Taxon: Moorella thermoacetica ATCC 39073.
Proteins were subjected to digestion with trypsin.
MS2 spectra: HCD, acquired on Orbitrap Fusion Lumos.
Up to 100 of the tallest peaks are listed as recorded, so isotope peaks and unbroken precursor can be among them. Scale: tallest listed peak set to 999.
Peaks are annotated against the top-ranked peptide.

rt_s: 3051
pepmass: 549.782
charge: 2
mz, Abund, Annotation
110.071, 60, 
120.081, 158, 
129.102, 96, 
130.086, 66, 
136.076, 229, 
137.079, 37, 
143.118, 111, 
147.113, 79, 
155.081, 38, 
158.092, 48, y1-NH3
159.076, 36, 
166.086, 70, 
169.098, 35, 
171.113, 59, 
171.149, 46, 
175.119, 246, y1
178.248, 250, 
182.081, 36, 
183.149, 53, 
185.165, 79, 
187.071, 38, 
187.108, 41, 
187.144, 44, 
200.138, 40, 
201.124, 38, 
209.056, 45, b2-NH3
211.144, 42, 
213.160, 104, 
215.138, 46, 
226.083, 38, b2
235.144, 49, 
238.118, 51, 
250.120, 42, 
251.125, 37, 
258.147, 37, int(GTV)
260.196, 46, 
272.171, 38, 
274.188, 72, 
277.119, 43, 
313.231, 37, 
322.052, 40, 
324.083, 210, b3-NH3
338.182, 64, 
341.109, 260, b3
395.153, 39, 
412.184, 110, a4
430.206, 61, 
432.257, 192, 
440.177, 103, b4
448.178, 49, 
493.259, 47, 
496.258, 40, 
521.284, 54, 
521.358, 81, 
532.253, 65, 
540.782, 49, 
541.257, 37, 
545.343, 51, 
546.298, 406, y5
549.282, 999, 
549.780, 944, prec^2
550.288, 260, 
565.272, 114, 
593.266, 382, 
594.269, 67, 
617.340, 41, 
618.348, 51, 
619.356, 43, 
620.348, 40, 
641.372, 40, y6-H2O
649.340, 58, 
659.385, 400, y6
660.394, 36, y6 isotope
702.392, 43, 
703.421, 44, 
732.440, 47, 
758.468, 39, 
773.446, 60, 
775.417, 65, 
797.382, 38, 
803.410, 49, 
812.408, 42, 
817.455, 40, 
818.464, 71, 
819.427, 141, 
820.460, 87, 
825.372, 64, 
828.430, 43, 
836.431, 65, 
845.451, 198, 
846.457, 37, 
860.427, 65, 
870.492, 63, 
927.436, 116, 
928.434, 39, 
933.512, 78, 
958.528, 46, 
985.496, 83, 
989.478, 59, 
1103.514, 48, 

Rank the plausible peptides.
[Gln->pyro-Glu]-QNDVLGTVNR
Confidence: confident, 99%
Competing matches: n/a
Likely also present: RGESYPLGENISIGR [z=3] - 430.206 is b4, 432.257 is y4, 545.343 is y5, 593.266 is b5, 803.410 is b7, 845.451 is y8, 860.427 is b8, 958.528 is y9, 1103.514 is b10